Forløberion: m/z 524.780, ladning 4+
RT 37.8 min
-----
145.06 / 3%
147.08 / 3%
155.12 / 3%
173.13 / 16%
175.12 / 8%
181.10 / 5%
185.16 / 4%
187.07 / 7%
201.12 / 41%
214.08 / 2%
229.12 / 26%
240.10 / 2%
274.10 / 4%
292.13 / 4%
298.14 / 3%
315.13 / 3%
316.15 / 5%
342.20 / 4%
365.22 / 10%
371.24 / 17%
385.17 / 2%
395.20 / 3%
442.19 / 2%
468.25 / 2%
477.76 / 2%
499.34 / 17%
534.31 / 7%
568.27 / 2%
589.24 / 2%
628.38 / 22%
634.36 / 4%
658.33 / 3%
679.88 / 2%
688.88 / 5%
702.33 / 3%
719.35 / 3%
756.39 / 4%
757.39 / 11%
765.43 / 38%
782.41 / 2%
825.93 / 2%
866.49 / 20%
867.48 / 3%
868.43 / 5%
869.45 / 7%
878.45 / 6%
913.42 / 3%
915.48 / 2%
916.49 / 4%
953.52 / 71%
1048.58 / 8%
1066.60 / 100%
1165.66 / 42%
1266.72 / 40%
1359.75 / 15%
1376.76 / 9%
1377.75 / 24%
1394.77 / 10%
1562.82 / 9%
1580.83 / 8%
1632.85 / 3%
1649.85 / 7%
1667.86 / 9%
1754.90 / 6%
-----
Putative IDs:
* IDLSSGEQTVLSTHEKPVR (confidence 99%)
Mods: none | Elemental formula: C89H150N26O32 | Calculated monoisotopic mass: 2095.0909 Da | Matched intensity: 81% | Cleavages seen: 15 of 18 | Protein: Mitotic checkpoint protein BUB3 (SMACR_04766, A0A8S9A0V2) | Protein positions: 87-105 | Species: Sordaria macrospora | Neutral mass: 2095.091 Da | Residues whose order the peaks leave open: I1-D2, G6-E7, P17-V18
Peaks accounted for:
m/z 175.12: y1
m/z 187.07: int(GE)
m/z 201.12: a2
m/z 229.12: b2
m/z 274.10: int(SGE)
m/z 298.14: int(DLS-H2O)
m/z 315.13: int(GEQ)
m/z 316.15: int(DLS)
m/z 342.20: b3
m/z 371.24: y3
m/z 468.25: y8-H2O 2+
m/z 499.34: y4
m/z 628.38: y5
m/z 688.88: y12-H2O 2+
m/z 702.33: b7
m/z 765.43: y6
m/z 782.41: y14-NH3 2+
m/z 825.93: y15-NH3 2+
m/z 866.49: y7
m/z 869.45: y16-NH3 2+
m/z 913.42: b9-H2O
m/z 953.52: y8
m/z 1048.58: y9-H2O
m/z 1066.60: y9
m/z 1165.66: y10
m/z 1266.72: y11
m/z 1376.76: y12-H2O
m/z 1377.75: y12-NH3
m/z 1394.77: y12
m/z 1562.82: y14-H2O
m/z 1580.83: y14
m/z 1649.85: y15-H2O
m/z 1667.86: y15
m/z 1754.90: y16

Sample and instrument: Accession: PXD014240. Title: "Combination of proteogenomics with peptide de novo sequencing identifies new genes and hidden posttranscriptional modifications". Organism: Sordaria macrospora. Digestion: trypsin.